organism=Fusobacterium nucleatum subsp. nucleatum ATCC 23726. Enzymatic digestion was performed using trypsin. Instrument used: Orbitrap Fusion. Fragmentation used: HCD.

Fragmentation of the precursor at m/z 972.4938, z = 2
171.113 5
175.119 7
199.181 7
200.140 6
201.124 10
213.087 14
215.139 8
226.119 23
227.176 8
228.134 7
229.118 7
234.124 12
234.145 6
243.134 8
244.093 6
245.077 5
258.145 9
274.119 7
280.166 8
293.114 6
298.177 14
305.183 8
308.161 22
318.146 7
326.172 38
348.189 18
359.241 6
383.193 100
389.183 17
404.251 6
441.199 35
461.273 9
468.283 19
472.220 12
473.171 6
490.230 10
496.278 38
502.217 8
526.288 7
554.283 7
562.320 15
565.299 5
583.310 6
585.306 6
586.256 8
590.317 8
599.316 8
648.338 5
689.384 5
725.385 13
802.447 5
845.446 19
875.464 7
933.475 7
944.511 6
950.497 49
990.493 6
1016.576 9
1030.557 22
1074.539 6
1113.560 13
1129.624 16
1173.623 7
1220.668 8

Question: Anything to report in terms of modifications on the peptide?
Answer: Yes, it carries cyclisation to pyroglutamate on the N-terminus.

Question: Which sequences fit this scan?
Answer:
1. [-17.0265]-QTIGLSTFYPQYTINSK - very high, 99%

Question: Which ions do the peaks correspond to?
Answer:
171.113: IG internal
200.140: IN-CO internal
201.124: LS internal
213.087: b2
215.139: TI internal
226.119: PQ internal
228.134: IN internal
234.145: y2
258.145: GLS internal
298.177: a3
308.161: b3-H2O
326.172: b3
348.189: y3
383.193: b4
389.183: YPQ internal
461.273: y4
468.283: a5
490.230: PQYT internal
496.278: b5
562.320: y5
565.299: b6-H2O
583.310: b6
725.385: y6
933.475: y8-NH3
950.497: y8
1113.560: y9

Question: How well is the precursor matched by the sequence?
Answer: The error is +2.8 ppm, given a calculated m/z of 972.4911.

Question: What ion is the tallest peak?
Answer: The ion at m/z 383.193 is b4, corresponding to the first 4 residues (QTIG), charge 1+.

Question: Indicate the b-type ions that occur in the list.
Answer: b2, b3, b4, b5 and b6.